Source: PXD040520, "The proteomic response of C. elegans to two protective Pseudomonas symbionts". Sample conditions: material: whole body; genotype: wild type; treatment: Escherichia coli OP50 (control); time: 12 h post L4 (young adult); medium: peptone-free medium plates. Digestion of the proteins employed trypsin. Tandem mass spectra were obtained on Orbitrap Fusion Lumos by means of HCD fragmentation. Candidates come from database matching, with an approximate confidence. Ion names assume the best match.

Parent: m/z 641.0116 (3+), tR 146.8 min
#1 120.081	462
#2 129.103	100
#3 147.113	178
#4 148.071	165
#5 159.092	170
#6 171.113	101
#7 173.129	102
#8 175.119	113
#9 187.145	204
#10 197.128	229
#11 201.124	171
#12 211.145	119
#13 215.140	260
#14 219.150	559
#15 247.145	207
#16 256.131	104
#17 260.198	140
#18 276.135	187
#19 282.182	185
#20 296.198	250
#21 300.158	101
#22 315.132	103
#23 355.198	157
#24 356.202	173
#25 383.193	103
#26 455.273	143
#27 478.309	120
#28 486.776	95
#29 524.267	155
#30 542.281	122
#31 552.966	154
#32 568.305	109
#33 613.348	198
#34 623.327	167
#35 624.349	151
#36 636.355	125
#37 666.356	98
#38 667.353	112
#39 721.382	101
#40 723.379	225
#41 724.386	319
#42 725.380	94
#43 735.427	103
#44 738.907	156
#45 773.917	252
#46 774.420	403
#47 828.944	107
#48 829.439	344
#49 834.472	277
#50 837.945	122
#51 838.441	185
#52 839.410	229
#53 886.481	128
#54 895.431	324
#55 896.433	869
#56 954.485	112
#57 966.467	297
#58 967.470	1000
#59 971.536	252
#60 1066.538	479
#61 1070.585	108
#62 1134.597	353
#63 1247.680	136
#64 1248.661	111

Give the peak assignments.
120.081 imm. F | 129.103 y1-H2O | 147.113 y1 | 219.150 a2 | 247.145 b2 | 260.198 y2 | 300.158 internal-ADI | 315.132 internal-QAD | 478.309 y4 | 624.349 y10^2+ | 721.382 y6 | 773.917 y13^2+ | 774.420 y13^2+ M+1 | 828.944 y14-H2O^2+ | 829.439 y14-NH3^2+ | 834.472 y7 | 837.945 y14^2+ | 838.441 y14^2+ M+1 | 971.536 y8 | 1134.597 y9 | 1247.680 y10

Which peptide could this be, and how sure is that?
VFQADIIYHLQDAFLK [firm, 99%]

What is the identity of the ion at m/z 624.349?
Assignment for m/z 624.349: y10^2+, i.e. the last 10 residues (IYHLQDAFLK), charge 2+.

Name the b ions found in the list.
b2.

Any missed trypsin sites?
Missed sites: 0.

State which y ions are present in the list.
y1, y2, y4, y6, y7, y8, y9, y10, y13 and y14.